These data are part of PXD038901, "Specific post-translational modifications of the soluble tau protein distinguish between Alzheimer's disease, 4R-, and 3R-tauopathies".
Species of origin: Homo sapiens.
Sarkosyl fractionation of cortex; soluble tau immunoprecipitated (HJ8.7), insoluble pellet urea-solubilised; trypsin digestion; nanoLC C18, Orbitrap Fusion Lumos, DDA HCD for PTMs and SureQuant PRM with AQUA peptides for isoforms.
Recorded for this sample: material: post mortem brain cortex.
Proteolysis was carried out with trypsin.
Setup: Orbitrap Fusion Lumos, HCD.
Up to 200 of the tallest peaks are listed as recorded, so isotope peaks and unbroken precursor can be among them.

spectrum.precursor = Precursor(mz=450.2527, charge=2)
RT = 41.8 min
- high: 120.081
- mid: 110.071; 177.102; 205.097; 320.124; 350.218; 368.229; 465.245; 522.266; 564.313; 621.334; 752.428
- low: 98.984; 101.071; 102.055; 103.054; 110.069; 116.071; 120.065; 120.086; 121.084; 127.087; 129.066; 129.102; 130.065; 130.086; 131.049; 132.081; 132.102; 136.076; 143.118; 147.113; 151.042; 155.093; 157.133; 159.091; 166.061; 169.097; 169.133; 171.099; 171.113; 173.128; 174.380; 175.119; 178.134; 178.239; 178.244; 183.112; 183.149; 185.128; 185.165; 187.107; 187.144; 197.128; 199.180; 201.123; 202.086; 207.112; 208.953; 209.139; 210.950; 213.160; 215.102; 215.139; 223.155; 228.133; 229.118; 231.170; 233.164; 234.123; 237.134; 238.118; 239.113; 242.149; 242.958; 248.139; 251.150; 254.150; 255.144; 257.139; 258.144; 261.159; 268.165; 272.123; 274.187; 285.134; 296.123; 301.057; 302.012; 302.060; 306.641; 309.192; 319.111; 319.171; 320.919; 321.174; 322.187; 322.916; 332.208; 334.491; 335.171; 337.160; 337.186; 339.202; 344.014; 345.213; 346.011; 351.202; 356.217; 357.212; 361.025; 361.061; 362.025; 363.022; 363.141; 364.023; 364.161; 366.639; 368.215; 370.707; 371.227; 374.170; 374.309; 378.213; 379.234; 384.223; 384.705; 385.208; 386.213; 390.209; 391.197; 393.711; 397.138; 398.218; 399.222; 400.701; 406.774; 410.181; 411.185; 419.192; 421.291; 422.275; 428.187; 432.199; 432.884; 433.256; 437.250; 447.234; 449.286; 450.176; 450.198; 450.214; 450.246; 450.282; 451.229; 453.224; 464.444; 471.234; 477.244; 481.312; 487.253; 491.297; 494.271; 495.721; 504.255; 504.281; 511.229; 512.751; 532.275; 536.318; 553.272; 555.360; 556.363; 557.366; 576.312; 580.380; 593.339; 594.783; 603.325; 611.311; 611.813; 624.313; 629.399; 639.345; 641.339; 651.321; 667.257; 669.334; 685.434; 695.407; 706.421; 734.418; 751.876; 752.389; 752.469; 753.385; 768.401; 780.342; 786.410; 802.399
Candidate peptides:
- FGDVLHVI (firm)
Theoretical neutral mass: 898.4913 Da | Explained intensity: 56% | Bond coverage: 7 of 7 | Protein match: Disks large homolog 4 (DLG4, P78352) | Species: Homo sapiens | Precursor neutral mass: 898.491 Da | Cleavage: one end was not made by the enzyme | Order taken from the database: none
Ion assignments: 132.102 [y(1)], 231.170 [y(2)], 368.229 [y(3)], 481.312 [y(4)], 580.380 [y(5)], 695.407 [y(6)], 752.428 [y(7)], 205.097 [b(2)], 320.124 [b(3)], 419.192 [b(4)], 532.275 [b(5)], 669.334 [b(6)], 335.171 [b(6)(2+)], 768.401 [b(7)], 384.705 [b(7)(2+)], 213.160 [y(2)-H2O], 350.218 [y(3)-H2O], 339.202 [y(6)-H2O(2+)], 734.418 [y(7)-H2O], 651.321 [b(6)-H2O], 177.102 [a(2)], 391.197 [a(4)], 504.281 [a(5)], 641.339 [a(6)], 187.107 [DV-CO internal], 209.139 [HV-CO internal], 215.102 [DV internal], 223.155 [LH-CO internal], 237.134 [HV internal], 251.150 [LH internal], 272.123 [GDV internal], 385.208 [GDVL internal], 449.286 [VLHV internal], 465.245 [DVLH internal], 110.071 [Imm-H], 120.081 [Imm-F], 121.084 [Imm-F M+1]